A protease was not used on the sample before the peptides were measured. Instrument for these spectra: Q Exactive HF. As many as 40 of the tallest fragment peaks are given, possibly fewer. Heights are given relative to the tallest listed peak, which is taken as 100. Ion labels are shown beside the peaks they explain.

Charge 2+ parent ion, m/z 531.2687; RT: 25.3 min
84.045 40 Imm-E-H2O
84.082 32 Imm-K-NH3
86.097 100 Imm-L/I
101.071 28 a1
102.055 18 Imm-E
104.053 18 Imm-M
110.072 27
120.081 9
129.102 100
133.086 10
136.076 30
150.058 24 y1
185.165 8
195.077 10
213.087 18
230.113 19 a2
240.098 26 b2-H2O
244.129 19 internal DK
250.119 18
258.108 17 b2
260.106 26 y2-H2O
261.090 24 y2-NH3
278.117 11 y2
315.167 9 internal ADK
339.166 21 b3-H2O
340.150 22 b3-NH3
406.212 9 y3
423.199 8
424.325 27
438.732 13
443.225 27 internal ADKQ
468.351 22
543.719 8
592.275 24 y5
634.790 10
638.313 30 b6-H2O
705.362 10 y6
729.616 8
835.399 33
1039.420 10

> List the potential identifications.
1. QEVIADKQM (firm)